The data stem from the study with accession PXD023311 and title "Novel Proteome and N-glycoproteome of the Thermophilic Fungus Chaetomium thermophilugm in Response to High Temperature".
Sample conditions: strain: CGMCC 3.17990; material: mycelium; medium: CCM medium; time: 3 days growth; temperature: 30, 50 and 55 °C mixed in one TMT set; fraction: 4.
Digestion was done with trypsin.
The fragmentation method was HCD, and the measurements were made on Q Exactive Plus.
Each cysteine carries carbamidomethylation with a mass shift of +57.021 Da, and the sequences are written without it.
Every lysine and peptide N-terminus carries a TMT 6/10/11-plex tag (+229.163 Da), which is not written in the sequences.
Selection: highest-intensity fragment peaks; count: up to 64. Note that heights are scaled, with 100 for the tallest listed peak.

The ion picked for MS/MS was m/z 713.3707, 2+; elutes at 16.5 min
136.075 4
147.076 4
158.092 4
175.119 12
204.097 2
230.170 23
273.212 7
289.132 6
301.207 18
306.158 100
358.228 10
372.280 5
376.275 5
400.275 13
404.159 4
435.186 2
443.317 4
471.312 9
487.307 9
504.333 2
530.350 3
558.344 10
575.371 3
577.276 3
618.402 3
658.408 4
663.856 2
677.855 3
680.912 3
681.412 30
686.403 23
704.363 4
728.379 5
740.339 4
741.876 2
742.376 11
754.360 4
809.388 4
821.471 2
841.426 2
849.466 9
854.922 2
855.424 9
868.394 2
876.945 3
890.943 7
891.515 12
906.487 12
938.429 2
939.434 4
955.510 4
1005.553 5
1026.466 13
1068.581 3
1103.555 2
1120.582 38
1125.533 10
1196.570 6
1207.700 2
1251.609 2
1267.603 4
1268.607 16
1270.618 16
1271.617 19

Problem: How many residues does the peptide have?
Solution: Its length is 11 residues.

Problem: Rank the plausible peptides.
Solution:
#1 AVSAQYGVDMR, probability 99%

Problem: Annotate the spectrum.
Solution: 306.16 y2, 1120.58 b9, 230.17 intact tag, 686.40 b5, 301.21 b1, 400.28 b2, 1026.47 y9, 906.49 b7, 175.12 y1, 558.34 b4, 1125.53 y10, 487.31 b3, 849.47 b6, 273.21 a1, 289.13 y2-NH3, 1005.55 b8, 372.28 a2, 704.36 precursor-H2O^2+, 939.43 y8, 136.08 Y immonium, 740.34 y6, 404.16 y3-NH3, 658.41 a5, 158.09 y1-NH3, 530.35 a4, 577.28 y5, 435.19 internal YGVD, 868.39 y7, 821.47 a6, 1103.56 b9-NH3

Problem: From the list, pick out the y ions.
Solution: y1, y2, y5, y6, y7, y8, y9 and y10.